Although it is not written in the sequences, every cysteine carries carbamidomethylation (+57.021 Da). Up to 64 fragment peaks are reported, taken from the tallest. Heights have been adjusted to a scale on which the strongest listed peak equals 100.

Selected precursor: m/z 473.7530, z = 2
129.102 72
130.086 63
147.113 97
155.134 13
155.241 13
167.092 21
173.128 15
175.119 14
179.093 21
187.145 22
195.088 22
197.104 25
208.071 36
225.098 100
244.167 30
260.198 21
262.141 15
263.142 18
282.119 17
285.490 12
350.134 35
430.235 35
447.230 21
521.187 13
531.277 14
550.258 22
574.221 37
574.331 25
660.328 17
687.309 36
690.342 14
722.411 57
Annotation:
  147.113 y1
  260.198 y2
  722.411 y6
  430.235 y7^2
  225.098 b2
  282.119 b3
  574.221 b5
  687.309 b6
  129.102 y1-18
  130.086 y1-17
  197.104 a2
  167.092 internal HG-28
  195.088 internal HG
  350.134 internal GYE
First choice: SHGYELIK
Estimated confidence: 0.99
Other possibilities: none
Mods: none
Elemental formula: C43H67N11O13
Calculated monoisotopic mass: 945.4920 Da
Mass error: -0.6 ppm
Backbone bonds with an ion: 6 of 7
Protein match: Transcriptional regulator YqjI (yqjI, P64588)
Location: 76-83
Protein's organism: Escherichia coli
Cleavage: one end was not made by the enzyme
Order not shown by the fragments: Y4-E5

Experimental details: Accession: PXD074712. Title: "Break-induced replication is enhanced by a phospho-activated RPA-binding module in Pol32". The study's record names Escherichia coli and Saccharomyces cerevisiae. Sample conditions: material: recombinant Trx-Pol32 RBM (aa 248-264) fusion protein expressed in E. coli; treatment: in vitro kinase reaction with TAP-tagged Rim11. Protein digestion was performed with trypsin. The mass spectrometer used was Orbitrap Exploris 480, with HCD as the fragmentation method.